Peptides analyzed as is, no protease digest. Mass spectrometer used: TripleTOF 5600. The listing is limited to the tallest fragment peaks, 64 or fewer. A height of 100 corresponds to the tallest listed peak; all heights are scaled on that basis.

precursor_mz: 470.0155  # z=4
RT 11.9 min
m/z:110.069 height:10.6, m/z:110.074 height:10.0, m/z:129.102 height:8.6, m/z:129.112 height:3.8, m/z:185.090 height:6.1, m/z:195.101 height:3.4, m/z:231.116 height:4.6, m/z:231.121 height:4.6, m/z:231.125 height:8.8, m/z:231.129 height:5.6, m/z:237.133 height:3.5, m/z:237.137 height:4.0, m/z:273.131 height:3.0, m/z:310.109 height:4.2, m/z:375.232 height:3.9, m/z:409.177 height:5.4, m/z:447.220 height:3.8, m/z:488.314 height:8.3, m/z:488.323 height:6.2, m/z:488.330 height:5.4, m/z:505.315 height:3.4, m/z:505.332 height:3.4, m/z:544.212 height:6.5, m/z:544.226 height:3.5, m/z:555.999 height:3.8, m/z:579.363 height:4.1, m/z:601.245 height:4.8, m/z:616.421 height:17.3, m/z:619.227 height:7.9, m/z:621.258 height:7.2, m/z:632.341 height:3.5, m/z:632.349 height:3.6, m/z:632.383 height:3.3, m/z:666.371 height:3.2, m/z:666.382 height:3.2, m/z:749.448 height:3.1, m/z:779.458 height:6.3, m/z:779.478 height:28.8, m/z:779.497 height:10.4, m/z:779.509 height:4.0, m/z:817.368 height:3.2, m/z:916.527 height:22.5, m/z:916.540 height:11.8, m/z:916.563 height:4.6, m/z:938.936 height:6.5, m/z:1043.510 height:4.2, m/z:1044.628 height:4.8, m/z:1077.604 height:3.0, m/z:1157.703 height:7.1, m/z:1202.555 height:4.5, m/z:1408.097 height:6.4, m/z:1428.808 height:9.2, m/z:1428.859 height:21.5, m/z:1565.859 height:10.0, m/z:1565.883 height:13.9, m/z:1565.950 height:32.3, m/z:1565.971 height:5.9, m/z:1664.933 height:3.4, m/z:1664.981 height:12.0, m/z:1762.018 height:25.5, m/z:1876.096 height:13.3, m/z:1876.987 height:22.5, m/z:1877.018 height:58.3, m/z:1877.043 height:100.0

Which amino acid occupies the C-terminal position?
Leucine or isoleucine, symbol L/I.

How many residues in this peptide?
Number of residues: 16.

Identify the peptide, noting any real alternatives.
DPVHGDVIKHYKIRSL 0.99

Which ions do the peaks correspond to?
110.069 Imm-H, 129.112 Imm-R, 185.090 a2, 375.232 y3, 488.323 y4, 579.363 y9^2, 616.421 y5, 621.258 b6, 779.478 y6, 916.540 y7, 1044.628 y8, 1157.703 y9, 1428.808 y12, 1565.883 y13, 1664.981 y14, 1762.018 y15, 1877.043 prec

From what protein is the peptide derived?
Tyrosine-protein kinase Lyn (LYN, P07948), residues 173 to 188.

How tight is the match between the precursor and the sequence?
Referenced to the computed m/z of 470.0153, the error is +0.5 ppm.